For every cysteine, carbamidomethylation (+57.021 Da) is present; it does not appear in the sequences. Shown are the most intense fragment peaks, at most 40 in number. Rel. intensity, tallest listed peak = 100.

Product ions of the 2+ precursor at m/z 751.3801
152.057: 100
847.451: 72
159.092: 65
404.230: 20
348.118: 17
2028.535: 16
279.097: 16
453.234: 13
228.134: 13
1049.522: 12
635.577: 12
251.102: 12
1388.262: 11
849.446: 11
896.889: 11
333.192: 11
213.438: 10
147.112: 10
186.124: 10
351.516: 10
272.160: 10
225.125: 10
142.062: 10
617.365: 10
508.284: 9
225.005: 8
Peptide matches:
  [Gln->pyro-Glu]-QIEVAEYNPLSQK, 90%
Mods: cyclisation to pyroglutamate on the N-terminus; Chemical formula: C67H104N16O23; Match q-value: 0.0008; Stretches of unproven order: Q1-I2, E3-V4, A5-E6, Y7-Q12
Fragment annotation:
152.057: 100 [unknown]
847.451: 72 [unknown]
159.092: 65 [unknown]
404.230: 20 [unknown]
348.118: 17 [unknown]
2028.535: 16 [unknown]
279.097: 16 [unknown]
453.234: 13 [b4]
228.134: 13 [unknown]
1049.522: 12 [y9]
635.577: 12 [unknown]
251.102: 12 [unknown]
1388.262: 11 [unknown]
849.446: 11 [y7]
896.889: 11 [unknown]
333.192: 11 [unknown]
213.438: 10 [unknown]
147.112: 10 [y1]
186.124: 10 [unknown]
351.516: 10 [unknown]
272.160: 10 [unknown]
225.125: 10 [b2]
142.062: 10 [unknown]
617.365: 10 [unknown]
508.284: 9 [unknown]
225.005: 8 [unknown]

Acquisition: Sampled organism(s): Caenorhabditis elegans. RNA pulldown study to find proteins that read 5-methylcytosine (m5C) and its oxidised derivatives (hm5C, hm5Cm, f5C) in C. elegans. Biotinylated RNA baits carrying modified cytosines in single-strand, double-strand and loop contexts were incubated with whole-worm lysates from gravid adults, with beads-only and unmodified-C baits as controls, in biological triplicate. The sample: material: whole worm lysate, RNA bait pulldown; time: gravid adult; medium: NGM plates with E. coli HB101. Protein cleavage by trypsin. MS/MS acquired on Q Exactive. The peak lists were processed by MaxQuant, which moves fragments of known charge to their 1+ m/z.